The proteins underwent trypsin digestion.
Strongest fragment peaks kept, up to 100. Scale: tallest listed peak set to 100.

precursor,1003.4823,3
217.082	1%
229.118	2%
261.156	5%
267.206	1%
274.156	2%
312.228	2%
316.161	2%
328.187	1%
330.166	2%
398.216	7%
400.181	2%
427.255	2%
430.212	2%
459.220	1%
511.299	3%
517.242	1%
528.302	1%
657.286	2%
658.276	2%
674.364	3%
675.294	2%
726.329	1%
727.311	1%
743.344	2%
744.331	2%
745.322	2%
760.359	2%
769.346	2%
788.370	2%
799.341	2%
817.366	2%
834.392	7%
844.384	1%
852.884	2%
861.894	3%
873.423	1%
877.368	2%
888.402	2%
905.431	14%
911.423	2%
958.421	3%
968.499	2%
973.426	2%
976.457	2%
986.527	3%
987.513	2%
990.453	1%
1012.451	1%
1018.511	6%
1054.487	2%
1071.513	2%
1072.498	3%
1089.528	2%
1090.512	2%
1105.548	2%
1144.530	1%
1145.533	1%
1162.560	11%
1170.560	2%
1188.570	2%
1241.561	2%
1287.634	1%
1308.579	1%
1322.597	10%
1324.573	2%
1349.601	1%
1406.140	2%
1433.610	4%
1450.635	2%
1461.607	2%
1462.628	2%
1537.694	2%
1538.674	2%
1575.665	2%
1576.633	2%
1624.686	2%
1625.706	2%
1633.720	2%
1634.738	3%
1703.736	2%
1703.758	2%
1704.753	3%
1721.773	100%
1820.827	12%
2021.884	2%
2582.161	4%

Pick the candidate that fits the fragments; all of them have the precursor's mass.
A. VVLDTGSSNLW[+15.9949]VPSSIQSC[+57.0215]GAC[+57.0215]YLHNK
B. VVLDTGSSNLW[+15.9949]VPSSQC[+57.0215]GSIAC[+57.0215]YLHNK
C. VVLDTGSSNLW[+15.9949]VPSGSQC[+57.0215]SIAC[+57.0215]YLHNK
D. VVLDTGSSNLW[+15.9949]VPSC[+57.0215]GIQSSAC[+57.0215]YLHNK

Which one? B, VVLDTGSSNLW[+15.9949]VPSSQC[+57.0215]GSIAC[+57.0215]YLHNK. Count of matched b and y ions: 19 for A, 23 for B, 20 for C and 18 for D.

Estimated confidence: highly likely
Ions assigned:
m/z 217.082: internal-DT
m/z 229.118: internal-LD
m/z 261.156: y2
m/z 312.228: b3
m/z 328.187: internal-VLD
m/z 330.166: internal-LDT
m/z 398.216: y3
m/z 400.181: internal-PSSQ
m/z 427.255: b4
m/z 511.299: y4
m/z 517.242: internal-SNLW[+15.9949]
m/z 528.302: b5
m/z 674.364: y5
m/z 769.346: y13++
m/z 817.366: y6-NH3
m/z 834.392: y6
m/z 852.884: y15-NH3++
m/z 873.423: b9
m/z 888.402: y7-NH3
m/z 905.431: y7
m/z 968.499: b10-H2O
m/z 986.527: b10
m/z 1018.511: y8
m/z 1105.548: y9
m/z 1145.533: y10-NH3
m/z 1162.560: y10
m/z 1170.560: b11-H2O
m/z 1188.570: b11
m/z 1287.634: b12
m/z 1322.597: y11
m/z 1433.610: y12-NH3
m/z 1450.635: y12
m/z 1537.694: y13
m/z 1703.758: y15-H2O
m/z 1704.753: y15-NH3
m/z 1721.773: y15
m/z 1820.827: y16
m/z 2582.161: y23